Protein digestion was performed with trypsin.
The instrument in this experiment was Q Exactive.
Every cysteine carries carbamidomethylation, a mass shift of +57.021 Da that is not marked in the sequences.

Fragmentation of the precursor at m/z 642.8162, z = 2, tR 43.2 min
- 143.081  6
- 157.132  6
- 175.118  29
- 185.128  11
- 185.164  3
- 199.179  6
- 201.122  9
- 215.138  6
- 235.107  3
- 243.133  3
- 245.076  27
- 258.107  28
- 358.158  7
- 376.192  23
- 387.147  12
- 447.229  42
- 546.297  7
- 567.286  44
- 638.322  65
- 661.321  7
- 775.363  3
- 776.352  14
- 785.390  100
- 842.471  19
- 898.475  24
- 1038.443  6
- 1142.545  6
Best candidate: AADELFAGTYAR, probability 99%
Molecular formula: C57H85N15O19; Calculated monoisotopic mass: 1283.6146 Da; Backbone bonds with an ion: 8 of 11; Order not shown by the fragments: T9-A11
Fragment ions:
- 143.081  6 "b2"
- 157.132  6 "unknown"
- 175.118  29 "y1"
- 185.128  11 "unknown"
- 185.164  3 "unknown"
- 199.179  6 "unknown"
- 201.122  9 "unknown"
- 215.138  6 "internal-EL-CO"
- 235.107  3 "internal-YA"
- 243.133  3 "internal-EL"
- 245.076  27 "internal-DE"
- 258.107  28 "b3"
- 358.158  7 "internal-DEL"
- 376.192  23 "unknown"
- 387.147  12 "b4"
- 447.229  42 "unknown"
- 546.297  7 "unknown"
- 567.286  44 "y5"
- 638.322  65 "y6"
- 661.321  7 "unknown"
- 775.363  3 "b8"
- 776.352  14 "unknown"
- 785.390  100 "y7"
- 842.471  19 "unknown"
- 898.475  24 "y8"
- 1038.443  6 "unknown"
- 1142.545  6 "y10"